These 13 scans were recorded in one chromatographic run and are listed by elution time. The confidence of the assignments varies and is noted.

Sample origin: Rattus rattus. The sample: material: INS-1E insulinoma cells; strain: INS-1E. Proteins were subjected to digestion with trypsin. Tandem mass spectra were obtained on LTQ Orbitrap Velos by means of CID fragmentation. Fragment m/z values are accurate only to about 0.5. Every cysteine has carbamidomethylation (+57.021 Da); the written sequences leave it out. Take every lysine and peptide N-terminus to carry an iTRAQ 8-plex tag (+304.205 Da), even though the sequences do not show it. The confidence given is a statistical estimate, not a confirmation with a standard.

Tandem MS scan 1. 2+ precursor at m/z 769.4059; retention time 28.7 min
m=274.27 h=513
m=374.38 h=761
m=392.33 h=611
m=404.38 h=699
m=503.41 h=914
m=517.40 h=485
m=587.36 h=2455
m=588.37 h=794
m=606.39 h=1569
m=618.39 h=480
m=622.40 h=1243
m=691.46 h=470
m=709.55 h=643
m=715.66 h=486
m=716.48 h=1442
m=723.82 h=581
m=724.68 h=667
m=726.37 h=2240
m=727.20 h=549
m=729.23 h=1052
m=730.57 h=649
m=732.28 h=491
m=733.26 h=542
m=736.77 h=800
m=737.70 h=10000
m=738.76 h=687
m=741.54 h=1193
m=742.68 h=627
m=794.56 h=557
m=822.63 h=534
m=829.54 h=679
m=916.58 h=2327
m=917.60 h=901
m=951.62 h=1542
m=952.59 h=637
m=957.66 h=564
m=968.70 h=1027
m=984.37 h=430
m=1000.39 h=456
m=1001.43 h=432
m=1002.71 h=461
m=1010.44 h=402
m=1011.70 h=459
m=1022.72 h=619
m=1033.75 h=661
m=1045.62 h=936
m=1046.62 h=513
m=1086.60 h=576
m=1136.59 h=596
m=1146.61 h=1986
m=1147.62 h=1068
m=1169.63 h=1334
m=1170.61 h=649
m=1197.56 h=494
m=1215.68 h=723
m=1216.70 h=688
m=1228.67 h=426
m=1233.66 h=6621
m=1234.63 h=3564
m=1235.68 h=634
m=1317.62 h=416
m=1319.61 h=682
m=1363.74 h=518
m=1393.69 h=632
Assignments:
b1+ 392.33
y5+ 587.36
y5+ isotope 588.37
b3+ 622.40
b4-H2O+ 691.46
b4+ 709.55
y6+ 716.48
a5+ 794.56
b5+ 822.63
y7+ 829.54
y8+ 916.58
y8+ isotope 917.60
b6+ 951.62
b6+ isotope 952.59
b7+ 1022.72
y9+ 1045.62
y9+ isotope 1046.62
b8+ 1136.59
y10+ 1146.61
y10+ isotope 1147.62
b9+ 1235.68
b10+ 1363.74
Candidate sequences:
  STESLQ[Deamidated]ANVQR (0.95)
Precursor mass error: -5.1 ppm; Observed mass: 1536.797 Da; Stretches of unproven order: none

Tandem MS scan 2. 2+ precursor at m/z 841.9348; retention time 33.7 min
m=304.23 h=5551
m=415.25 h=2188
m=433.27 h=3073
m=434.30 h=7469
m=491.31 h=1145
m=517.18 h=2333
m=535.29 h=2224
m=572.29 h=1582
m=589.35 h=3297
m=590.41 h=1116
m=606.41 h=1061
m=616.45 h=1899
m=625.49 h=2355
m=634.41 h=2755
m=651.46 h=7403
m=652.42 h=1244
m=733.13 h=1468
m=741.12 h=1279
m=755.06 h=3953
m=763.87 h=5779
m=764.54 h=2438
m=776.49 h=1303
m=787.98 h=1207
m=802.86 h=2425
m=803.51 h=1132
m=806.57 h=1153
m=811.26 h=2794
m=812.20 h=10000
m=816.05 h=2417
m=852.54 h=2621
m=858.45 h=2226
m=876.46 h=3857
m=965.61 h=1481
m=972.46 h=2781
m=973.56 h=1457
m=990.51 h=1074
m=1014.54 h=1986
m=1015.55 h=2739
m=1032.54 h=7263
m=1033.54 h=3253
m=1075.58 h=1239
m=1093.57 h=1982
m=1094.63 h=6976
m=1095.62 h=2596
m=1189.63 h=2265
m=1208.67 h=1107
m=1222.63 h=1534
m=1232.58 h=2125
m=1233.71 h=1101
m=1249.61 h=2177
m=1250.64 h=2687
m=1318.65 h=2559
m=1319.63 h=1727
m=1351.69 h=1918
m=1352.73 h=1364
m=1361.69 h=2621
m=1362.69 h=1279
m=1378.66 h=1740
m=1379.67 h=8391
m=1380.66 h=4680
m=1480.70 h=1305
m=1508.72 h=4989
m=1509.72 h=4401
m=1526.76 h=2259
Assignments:
y2+ 304.23
y3-H2O+ 415.25
y3+ 433.27
b1+ 434.30
b2+ 535.29
y4-NH3+ 572.29
y4+ 589.35
y4+ isotope 590.41
a3+ 606.41
b3-H2O+ 616.45
y9++ 625.49
b3+ 634.41
b9++ 755.06
b4+ 852.54
b5+ 965.61
y7-NH3+ 1032.54
y7-NH3+ isotope 1033.54
b6+ 1094.63
b6+ isotope 1095.62
y9+ 1249.61
b7+ 1250.64
b8-H2O+ 1361.69
b8+ 1379.67
b8+ isotope 1380.66
b9+ 1508.72
b9+ isotope 1509.72
Candidate sequences:
  ETVW[Dioxidation]LEREER (0.90)
Precursor mass error: -1.6 ppm; Observed mass: 1681.855 Da; Stretches of unproven order: none

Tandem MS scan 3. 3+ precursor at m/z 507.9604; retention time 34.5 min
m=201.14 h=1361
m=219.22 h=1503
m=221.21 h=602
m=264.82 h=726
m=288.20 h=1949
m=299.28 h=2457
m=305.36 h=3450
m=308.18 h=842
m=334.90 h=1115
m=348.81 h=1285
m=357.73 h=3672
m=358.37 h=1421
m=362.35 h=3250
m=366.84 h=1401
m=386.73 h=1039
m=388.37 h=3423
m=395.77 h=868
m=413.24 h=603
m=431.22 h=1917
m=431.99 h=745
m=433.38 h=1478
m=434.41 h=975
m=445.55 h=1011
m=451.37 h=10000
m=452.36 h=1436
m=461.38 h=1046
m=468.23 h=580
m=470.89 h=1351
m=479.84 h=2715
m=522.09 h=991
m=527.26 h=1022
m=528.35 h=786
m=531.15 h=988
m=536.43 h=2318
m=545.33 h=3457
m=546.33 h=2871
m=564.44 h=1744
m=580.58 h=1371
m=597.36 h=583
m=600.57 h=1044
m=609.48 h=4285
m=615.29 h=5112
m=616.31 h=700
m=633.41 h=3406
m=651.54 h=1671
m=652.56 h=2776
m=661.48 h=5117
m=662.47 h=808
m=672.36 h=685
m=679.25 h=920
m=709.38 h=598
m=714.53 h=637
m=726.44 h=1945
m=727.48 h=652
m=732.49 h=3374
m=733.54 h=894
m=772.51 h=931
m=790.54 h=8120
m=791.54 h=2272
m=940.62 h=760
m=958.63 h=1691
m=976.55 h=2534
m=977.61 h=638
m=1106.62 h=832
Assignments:
b4-H2O++ 308.18
b5-H2O++ 357.73
b1+ 362.35
b5++ 366.84
y4++ 395.77
y1-H2O+ 433.38
y5++ 445.55
y1+ 451.37
y1+ isotope 452.36
b7-H2O++ 470.89
b7++ or y6-H2O++ 479.84
b8++ 536.43
y2+ 564.44
b4+ 633.41
y3+ 661.48
y3+ isotope 662.47
b5-H2O+ 714.53
b5+ 732.49
b5+ isotope 733.54
y4-H2O+ 772.51
y4+ 790.54
y4+ isotope 791.54
b7-H2O+ 940.62
b7+ or y6-H2O+ 958.63
y6+ 976.55
y6+ isotope 977.61
Candidate sequences:
  GPSSVED[Dehydrated]IK (0.80)
  GPSSVE[Dehydrated]DIK (0.05)
The site of the modification is ambiguous.
Observed mass: 1520.859 Da

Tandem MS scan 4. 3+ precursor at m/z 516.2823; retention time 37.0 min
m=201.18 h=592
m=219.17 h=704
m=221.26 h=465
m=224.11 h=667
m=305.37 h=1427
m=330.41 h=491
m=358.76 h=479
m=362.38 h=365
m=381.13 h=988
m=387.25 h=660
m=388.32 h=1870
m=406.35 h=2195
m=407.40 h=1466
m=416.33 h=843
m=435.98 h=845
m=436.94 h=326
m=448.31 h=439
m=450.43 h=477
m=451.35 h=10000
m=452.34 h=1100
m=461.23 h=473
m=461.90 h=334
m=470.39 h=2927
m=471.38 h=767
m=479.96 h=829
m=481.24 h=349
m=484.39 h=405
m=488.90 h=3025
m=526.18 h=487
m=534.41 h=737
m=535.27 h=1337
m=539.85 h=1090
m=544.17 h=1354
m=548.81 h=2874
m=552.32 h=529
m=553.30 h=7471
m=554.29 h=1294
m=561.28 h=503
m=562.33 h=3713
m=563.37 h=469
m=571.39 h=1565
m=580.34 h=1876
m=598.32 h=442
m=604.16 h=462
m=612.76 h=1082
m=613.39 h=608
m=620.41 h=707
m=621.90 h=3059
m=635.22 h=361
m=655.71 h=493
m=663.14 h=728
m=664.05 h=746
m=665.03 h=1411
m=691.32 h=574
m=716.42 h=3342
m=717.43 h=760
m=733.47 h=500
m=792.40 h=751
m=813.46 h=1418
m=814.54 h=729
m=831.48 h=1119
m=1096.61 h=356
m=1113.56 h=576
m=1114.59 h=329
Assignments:
b1+ 406.35
y5++ 416.33
b5++ 435.98
y1+ 451.35
y1+ isotope 452.34
b6++ 484.39
y6-H2O++ 488.90
b2-H2O+ 535.27
b7-H2O++ 539.85
b7++ 548.81
b2+ 553.30
b2+ isotope 554.29
y2-H2O+ or y7-H2O++ 562.33
y7++ 571.39
y2+ 580.34
b3+ 716.42
b4+ 813.46
b4+ isotope 814.54
y5+ 831.48
b7+ 1096.61
Candidate sequences:
  TFYD[Dehydrated]GPEK (0.90)
Precursor mass error: -2.5 ppm; Observed mass: 1545.825 Da; Stretches of unproven order: none

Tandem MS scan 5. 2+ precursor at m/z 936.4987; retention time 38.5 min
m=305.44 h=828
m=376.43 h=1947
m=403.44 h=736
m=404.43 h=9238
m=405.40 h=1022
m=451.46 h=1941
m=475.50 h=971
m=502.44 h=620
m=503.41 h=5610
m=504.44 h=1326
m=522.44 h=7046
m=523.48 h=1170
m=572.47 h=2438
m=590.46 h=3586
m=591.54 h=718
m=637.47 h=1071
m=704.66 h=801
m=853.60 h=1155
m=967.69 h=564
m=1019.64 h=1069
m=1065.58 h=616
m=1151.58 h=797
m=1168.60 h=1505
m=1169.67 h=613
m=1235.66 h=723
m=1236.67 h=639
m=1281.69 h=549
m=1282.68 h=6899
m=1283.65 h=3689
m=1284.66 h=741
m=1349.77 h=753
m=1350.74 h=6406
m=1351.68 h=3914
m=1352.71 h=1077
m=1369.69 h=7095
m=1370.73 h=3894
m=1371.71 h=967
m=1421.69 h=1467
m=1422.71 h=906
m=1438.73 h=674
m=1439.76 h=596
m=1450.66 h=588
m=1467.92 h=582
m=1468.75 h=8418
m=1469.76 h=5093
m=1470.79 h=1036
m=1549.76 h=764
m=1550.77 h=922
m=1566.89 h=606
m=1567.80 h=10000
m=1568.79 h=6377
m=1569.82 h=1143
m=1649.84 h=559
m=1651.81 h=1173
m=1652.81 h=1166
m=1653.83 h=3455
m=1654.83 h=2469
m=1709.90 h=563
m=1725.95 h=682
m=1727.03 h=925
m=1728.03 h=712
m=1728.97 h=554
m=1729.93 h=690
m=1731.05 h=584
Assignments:
a1+ 376.43
b1+ 404.43
b1+ isotope 405.40
y1+ 451.46
a2+ or y6-H2O++ 475.50
b2+ 503.41
y2+ 522.44
y2+ isotope 523.48
b3-H2O+ 572.47
b3+ 590.46
b3+ isotope 591.54
y3+ 637.47
y5+ 853.60
y6+ 967.69
b6+ 1019.64
y7-NH3+ 1168.60
y7-NH3+ isotope 1169.67
b8+ 1235.66
b8+ isotope 1236.67
y8+ 1282.68
y8+ isotope 1283.65
b9+ 1350.74
b9+ isotope 1351.68
y9+ 1369.69
y9+ isotope 1370.73
b10+ 1421.69
b10+ isotope 1422.71
y10-H2O+ 1450.66
y10+ 1468.75
y10+ isotope 1469.76
Candidate sequences:
  VVSPW[Dioxidation]NSEDAK (0.90)
Precursor mass error: -3.1 ppm; Observed mass: 1870.983 Da; Stretches of unproven order: P4-W5, S7-E8

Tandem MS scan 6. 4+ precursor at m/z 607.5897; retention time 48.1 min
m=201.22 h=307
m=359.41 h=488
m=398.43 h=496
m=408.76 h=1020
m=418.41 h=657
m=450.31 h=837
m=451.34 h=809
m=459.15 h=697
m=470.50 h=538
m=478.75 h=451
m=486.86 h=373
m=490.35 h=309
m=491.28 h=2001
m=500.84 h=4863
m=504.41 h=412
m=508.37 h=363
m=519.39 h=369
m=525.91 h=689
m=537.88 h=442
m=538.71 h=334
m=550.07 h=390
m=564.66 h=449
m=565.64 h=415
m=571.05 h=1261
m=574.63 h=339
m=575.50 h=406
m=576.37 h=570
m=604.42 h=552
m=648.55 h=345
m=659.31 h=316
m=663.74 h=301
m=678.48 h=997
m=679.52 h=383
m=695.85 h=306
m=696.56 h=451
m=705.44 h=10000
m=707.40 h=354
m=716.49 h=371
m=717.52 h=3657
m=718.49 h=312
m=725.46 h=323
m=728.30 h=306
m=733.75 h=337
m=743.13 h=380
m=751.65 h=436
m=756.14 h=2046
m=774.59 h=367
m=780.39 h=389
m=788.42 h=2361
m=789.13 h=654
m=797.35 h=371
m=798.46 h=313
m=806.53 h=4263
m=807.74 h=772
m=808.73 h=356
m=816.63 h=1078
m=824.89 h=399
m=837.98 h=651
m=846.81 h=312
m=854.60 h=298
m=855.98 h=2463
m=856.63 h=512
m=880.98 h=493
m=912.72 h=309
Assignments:
b5++ 408.76
y4+ 418.41
b2+ 491.28
y12+++ 571.05
b3+ 604.42
y9++ 705.44
b4+ 717.52
b4+ isotope 718.49
y10++ 756.14
y11++ 806.53
b5+ 816.63
y12++ 855.98
y13++ 912.72
Candidate sequences:
  ADLIVTTPEKW[Dioxidation]DGVSR (0.65)
Observed mass: 2426.330 Da

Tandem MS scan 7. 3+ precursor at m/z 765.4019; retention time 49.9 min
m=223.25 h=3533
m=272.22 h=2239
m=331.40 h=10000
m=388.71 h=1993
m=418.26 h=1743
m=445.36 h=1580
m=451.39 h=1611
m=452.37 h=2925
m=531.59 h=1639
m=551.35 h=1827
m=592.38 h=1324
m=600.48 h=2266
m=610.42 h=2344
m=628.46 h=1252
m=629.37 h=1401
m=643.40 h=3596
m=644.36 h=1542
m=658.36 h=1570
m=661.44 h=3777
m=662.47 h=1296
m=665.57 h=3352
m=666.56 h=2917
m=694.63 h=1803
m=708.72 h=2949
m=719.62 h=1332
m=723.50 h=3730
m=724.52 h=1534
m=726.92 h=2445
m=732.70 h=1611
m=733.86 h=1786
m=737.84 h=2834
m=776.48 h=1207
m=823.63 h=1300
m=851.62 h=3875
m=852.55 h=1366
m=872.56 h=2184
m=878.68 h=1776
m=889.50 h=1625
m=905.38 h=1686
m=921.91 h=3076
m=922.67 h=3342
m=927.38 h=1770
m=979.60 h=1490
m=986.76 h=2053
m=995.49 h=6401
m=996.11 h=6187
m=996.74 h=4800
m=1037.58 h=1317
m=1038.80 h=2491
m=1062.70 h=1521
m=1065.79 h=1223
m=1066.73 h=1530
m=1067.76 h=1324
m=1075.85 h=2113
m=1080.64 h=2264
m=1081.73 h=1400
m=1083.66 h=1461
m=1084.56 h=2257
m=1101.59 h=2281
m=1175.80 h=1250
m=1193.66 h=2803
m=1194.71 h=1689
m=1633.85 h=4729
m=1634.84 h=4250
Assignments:
y3++ 223.25
y2+ or y5++ 331.40
y6++ 388.71
y3+ 445.36
b1+ 452.37
y9++ 551.35
b3-H2O+ 592.38
b3+ 610.42
y5-H2O+ 643.40
y11++ 658.36
y5+ 661.44
y5+ isotope 662.47
b4+ 723.50
b4+ isotope 724.52
y6+ 776.48
b5+ 851.62
b5+ isotope 852.55
y15++ 878.68
y7+ 905.38
y16++ 921.91
b6+ 979.60
b7-H2O+ 1062.70
b7+ 1080.64
b7+ isotope 1081.73
y9-NH3+ 1084.56
y9+ 1101.59
b8+ 1193.66
b8+ isotope 1194.71
b12+ 1633.85
b12+ isotope 1634.84
Candidate sequences:
  FSALQQTLPVEN[Deamidated]TDNRR (0.95)
Precursor mass error: -5.7 ppm; Observed mass: 2293.184 Da; Stretches of unproven order: P9-V10, T13-D14, N15-R17

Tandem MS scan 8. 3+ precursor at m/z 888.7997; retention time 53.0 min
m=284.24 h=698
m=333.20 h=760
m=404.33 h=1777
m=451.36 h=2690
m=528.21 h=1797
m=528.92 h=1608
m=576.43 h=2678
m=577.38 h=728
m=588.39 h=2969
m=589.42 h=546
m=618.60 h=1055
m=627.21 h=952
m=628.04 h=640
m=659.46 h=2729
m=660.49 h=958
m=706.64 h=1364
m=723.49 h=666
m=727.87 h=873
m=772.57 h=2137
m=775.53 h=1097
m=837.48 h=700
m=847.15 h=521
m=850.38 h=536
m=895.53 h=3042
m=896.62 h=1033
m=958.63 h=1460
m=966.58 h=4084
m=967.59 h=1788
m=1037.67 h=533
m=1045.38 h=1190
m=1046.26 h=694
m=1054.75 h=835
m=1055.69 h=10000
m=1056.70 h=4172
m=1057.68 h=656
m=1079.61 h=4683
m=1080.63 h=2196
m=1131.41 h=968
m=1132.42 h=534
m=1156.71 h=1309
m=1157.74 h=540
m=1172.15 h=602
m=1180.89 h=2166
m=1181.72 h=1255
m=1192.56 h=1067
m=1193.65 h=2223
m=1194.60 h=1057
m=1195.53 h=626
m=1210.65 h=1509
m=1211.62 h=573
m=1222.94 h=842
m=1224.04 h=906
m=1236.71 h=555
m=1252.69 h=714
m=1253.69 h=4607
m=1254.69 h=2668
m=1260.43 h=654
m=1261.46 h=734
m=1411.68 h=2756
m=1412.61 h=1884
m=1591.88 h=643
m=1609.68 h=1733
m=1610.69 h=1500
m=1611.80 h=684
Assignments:
b1+ 404.33
y1+ 451.36
b3+ 576.43
b3+ isotope 577.38
y2+ 588.39
y2+ isotope 589.42
y9-H2O++ 618.60
y9++ 627.21
y3+ 659.46
y3+ isotope 660.49
b10++ 706.64
b4+ 723.49
y4+ 772.57
b6+ 895.53
b6+ isotope 896.62
y6+ 958.63
b7+ 966.58
b7+ isotope 967.59
y7-H2O+ 1037.67
y16++ 1045.38
y7+ 1055.69
y7+ isotope 1056.70
b8+ 1079.61
b8+ isotope 1080.63
y18++ 1131.41
y8+ 1156.71
y8+ isotope 1157.74
b9+ 1193.65
b9+ isotope 1194.60
y9-NH3+ 1236.71
y9+ 1253.69
y9+ isotope 1254.69
b10+ 1411.68
b10+ isotope 1412.61
b12-H2O+ 1591.88
b12+ 1609.68
b12+ isotope 1610.69
Candidate sequences:
  VGDFGDAINW[Dioxidation]PTPGEIAHK (0.90)
Precursor mass error: -1.2 ppm; Observed mass: 2663.377 Da; Stretches of unproven order: G2-D3, G5-D6, G14-E15

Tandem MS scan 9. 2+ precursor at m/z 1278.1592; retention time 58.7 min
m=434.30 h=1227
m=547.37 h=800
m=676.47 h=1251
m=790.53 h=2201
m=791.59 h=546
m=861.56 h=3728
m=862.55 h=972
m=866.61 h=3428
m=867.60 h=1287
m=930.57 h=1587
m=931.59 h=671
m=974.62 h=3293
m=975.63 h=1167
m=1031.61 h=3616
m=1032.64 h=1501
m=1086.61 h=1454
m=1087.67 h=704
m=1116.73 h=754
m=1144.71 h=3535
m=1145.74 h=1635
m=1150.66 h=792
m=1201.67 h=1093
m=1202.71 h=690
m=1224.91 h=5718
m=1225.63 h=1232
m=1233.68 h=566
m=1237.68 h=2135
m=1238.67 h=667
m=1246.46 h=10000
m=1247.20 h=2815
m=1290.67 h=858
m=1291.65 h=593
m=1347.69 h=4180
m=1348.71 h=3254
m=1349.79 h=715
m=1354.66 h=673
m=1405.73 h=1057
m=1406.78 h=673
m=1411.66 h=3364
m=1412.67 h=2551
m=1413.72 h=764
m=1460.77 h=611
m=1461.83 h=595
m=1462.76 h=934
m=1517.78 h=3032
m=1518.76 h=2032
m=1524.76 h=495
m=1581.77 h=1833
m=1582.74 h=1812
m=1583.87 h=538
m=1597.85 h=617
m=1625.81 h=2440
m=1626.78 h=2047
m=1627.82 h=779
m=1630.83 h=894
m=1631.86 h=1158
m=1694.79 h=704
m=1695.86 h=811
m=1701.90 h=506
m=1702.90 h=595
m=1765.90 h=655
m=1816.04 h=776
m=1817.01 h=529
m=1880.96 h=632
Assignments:
b1+ 434.30
b2+ 547.37
b3+ 676.47
b4+ 790.53
b5+ 861.56
b5+ isotope 862.55
y9+ 930.57
y9+ isotope 931.59
b6+ 974.62
b6+ isotope 975.63
b7+ 1031.61
b7+ isotope 1032.64
a8+ 1116.73
b8+ 1144.71
b8+ isotope 1145.74
y11+ 1150.66
b9+ 1201.67
b9+ isotope 1202.71
y13+ 1354.66
b11+ 1405.73
b11+ isotope 1406.78
y14+ 1411.66
y14+ isotope 1412.67
b12+ 1462.76
y15+ 1524.76
y16+ 1581.77
y16+ isotope 1582.74
a13+ 1597.85
b13+ 1625.81
b13+ isotope 1626.78
y17+ 1694.79
y17+ isotope 1695.86
Candidate sequences:
  ELENALGIGGFGYPAM[Oxidation]AAINAR (0.90)
  ELENALGIGGFGYP[Oxidation]AMAAINAR (0.10)
The site of the modification is ambiguous.
Precursor mass error: -4.6 ppm; Observed mass: 2554.304 Da; Stretches of unproven order: G10-F11, P14-R22

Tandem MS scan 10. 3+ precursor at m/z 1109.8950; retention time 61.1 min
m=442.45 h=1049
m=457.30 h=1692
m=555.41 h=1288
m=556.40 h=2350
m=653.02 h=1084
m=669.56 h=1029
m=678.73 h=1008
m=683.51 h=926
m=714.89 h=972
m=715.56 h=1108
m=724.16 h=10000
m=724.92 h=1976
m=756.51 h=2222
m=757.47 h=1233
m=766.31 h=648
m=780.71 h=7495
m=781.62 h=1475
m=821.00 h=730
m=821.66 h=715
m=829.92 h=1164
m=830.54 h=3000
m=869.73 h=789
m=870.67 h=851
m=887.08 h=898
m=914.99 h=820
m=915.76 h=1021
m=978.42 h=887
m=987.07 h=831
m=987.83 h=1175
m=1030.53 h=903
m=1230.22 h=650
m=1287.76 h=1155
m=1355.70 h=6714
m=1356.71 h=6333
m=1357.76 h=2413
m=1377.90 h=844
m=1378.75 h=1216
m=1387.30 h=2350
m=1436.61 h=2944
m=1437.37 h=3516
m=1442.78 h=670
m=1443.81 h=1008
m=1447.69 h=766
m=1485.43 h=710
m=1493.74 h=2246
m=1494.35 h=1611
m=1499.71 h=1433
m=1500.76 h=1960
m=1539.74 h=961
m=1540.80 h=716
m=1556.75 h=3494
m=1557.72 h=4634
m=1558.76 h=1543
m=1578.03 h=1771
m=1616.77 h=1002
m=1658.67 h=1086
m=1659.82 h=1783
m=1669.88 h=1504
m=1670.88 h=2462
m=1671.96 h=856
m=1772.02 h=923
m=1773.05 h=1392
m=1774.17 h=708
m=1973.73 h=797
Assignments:
b1+ 442.45
y4+ 457.30
b2+ 555.41
y5+ 556.40
y6+ 669.56
b3+ 683.51
b9++ 724.16
y7+ 756.51
y7+ isotope 757.47
b10++ 780.71
b11-H2O++ 821.00
b11++ 829.92
y8+ 869.73
b13++ 914.99
b15++ 987.07
b5+ 1030.53
b19++ 1230.22
y12+ 1355.70
y12+ isotope 1356.71
b22-H2O++ 1377.90
b23++ 1436.61
y13+ 1442.78
y26++ 1443.81
b24++ 1493.74
y14+ 1499.71
y15-NH3+ 1539.74
y15-NH3+ isotope 1540.80
y15+ 1556.75
y16+ 1669.88
b12+ 1772.02
Candidate sequences:
  HIQEW[Dioxidation]GPFDLVIGGSPCNDLSIVNPAR (0.85)
Precursor mass error: -0.9 ppm; Observed mass: 3326.663 Da; Stretches of unproven order: E4-W5, G6-D9, P16-D19, P25-R27

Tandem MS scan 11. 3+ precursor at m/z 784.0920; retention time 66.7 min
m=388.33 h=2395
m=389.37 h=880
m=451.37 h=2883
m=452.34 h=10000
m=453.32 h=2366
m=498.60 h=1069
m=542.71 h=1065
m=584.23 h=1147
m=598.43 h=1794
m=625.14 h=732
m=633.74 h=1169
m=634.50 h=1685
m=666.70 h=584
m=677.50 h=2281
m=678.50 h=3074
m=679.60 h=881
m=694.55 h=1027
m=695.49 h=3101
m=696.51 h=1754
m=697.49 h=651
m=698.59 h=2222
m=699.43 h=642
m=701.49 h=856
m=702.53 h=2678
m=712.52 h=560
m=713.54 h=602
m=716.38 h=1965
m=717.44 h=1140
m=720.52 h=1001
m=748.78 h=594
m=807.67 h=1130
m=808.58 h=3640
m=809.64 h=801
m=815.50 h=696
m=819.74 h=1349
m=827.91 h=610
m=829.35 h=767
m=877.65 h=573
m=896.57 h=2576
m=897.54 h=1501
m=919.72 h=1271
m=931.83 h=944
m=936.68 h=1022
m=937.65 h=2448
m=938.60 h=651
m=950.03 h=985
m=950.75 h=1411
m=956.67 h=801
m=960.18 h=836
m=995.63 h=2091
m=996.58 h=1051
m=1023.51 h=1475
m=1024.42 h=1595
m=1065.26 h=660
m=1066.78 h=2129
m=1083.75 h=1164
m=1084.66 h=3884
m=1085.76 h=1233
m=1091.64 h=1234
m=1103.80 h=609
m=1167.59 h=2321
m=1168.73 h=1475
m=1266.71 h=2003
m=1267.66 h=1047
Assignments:
y1+ 451.37
b1+ 452.34
b1+ isotope 453.32
y2+ 598.43
b9-H2O++ 625.14
y3-H2O+ 677.50
y9++ 678.50
y3+ 695.49
b10-H2O++ 698.59
y4+ 808.58
y4+ isotope 809.64
y12++ 827.91
b5+ 896.57
b5+ isotope 897.54
y5+ 937.65
y5+ isotope 938.60
y14++ 950.03
b14++ 950.75
b6+ 995.63
b6+ isotope 996.58
y6+ 1084.66
y6+ isotope 1085.76
b8+ 1167.59
b8+ isotope 1168.73
b9+ 1266.71
b9+ isotope 1267.66
Candidate sequences:
  M[Oxidation]PFSLVGDVFELN[Ammonia-loss]FK (0.65)
Observed mass: 2349.254 Da

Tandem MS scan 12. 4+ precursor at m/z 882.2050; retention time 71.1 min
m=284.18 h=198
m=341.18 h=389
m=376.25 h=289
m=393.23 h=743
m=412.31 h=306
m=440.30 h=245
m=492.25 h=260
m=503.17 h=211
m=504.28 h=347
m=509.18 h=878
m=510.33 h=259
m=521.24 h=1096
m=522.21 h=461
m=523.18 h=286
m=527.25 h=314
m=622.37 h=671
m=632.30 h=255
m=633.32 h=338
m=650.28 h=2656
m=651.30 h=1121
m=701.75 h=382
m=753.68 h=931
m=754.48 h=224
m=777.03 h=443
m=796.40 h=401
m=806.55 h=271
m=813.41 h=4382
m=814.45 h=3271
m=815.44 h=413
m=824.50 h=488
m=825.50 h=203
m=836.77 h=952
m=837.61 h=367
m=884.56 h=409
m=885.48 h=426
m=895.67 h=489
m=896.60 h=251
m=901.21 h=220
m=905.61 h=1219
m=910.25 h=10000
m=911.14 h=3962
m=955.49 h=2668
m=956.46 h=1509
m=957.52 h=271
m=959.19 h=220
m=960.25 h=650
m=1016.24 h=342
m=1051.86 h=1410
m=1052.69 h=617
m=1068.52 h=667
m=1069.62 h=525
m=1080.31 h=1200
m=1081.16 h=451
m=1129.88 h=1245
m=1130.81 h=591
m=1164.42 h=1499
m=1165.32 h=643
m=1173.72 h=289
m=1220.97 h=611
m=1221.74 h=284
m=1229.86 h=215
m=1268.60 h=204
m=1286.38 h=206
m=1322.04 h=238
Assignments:
b1+ 376.25
y2+ 393.23
y3-NH3+ 504.28
y3+ 521.24
y3+ isotope 522.21
y4-H2O+ 632.30
y4-NH3+ 633.32
y4+ 650.28
y4+ isotope 651.30
y5-NH3+ 796.40
y5+ 813.41
b14++ 836.77
y6+ 884.56
b15++ 910.25
y7+ 955.49
y7+ isotope 956.46
b17++ 1016.24
b18++ 1051.86
y8+ 1068.52
y8+ isotope 1069.62
b19++ 1080.31
b20++ 1129.88
b21-H2O++ 1164.42
b22++ 1229.86
y10+ 1268.60
b23++ 1286.38
Candidate sequences:
  AALAGGTTM[Oxidation]ILDHVFPDAGVSLLAAYEQW[Dioxidation]R (0.35)
Observed mass: 3524.791 Da

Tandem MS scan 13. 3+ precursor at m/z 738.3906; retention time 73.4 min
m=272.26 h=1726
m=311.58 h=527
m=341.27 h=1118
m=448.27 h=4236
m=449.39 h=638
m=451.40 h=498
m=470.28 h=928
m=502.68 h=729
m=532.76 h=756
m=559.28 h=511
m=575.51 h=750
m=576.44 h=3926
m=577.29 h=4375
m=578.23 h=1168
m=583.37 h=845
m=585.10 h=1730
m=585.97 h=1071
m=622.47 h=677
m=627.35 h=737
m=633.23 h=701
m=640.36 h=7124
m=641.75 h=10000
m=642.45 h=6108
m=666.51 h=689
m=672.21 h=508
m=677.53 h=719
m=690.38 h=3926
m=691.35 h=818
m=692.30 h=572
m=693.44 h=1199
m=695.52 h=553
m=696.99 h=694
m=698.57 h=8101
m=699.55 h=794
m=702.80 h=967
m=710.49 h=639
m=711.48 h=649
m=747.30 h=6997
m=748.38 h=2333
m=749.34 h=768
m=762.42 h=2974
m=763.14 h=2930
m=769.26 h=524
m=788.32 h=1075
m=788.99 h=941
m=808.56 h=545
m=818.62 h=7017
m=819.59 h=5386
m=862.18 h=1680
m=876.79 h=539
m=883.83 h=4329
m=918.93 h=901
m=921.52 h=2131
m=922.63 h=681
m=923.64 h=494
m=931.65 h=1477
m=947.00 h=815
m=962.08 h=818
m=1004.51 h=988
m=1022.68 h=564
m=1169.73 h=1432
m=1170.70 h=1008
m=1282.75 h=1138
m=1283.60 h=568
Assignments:
y3+ 448.27
y3+ isotope 449.39
y4-H2O+ 559.28
y4+ 577.29
y4+ isotope 578.23
b8++ 641.75
y5+ 690.38
y5+ isotope 691.35
b3+ 695.52
b9++ 698.57
y6+ 747.30
y6+ isotope 748.38
b11++ 762.42
b4+ 808.56
y7+ 818.62
b13++ 883.83
b5+ 921.52
b5+ isotope 922.63
y8+ 931.65
b6-H2O+ 1004.51
b6+ 1022.68
b7+ 1169.73
b7+ isotope 1170.70
b8+ 1282.75
b8+ isotope 1283.60
Candidate sequences:
  ETCLITFLLAGIECP[Oxidation]R (0.75)
Observed mass: 2212.150 Da